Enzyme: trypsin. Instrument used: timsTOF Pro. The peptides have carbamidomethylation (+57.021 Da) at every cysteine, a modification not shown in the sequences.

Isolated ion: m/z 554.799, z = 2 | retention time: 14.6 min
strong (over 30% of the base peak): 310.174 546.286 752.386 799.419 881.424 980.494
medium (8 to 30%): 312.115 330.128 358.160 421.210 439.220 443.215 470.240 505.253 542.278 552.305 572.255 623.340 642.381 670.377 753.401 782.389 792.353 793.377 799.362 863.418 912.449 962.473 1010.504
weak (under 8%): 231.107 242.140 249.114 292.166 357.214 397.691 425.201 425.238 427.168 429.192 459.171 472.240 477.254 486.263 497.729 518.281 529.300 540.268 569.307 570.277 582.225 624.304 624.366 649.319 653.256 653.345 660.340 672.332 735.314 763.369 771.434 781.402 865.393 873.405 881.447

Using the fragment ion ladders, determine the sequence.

Precursor m/z = 554.799, charge = 2+, neutral mass = 1107.583 Da.

y ladder, starting at 19.018 for water plus a proton, read from the C-terminus:
y2 310.174: +291.156 = a gap, perhaps K + Y
y3 439.220: +129.046 = E
y4 552.305: +113.085 = L/I
y5 623.340: +71.035 = A
y6 752.386: +129.046 = E
y7 881.424: +129.038 = E
y8 980.494: +99.070 = V
From: last y ion; to: whole peptide (MH+); difference: 128.10 = K

b series, reading in from the N-terminus, initial value a proton (1.007):
b? 357.214: +356.207 = a gap, not read here
b? 486.263: +129.049 = E
b? 670.377: +184.114 = a gap, perhaps A + L/I
b? 799.419: +129.042 = E
b? 962.473: +163.054 = Y
Subtracting water and the last b ion from MH+: 128.11 = K

Matched to KVEEAIEYK, 1107.581 Da calc. The mass differences alone cannot distinguish L from I.

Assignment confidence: high
Interpreted peaks: 310.174 y2 +YK, 439.220 y3 +E, 552.305 y4 +I, 623.340 y5 +A, 752.386 y6 +E, 881.424 y7 +E, 980.494 y8 +V, 357.214 b3 +KVE, 486.263 b4 +E, 670.377 b6 +AI, 799.419 b7 +E, 962.473 b8 +Y, 292.166 y2-18, 421.210 y3-18, 863.418 y7-18, 540.268 b5-17, 653.345 b6-17, 781.402 b7-18, 782.389 b7-17, 642.381 a6, 546.286 precursor-17^2, 330.128 internal-EEA, 358.160 internal-VEE, 443.215 internal-EEAI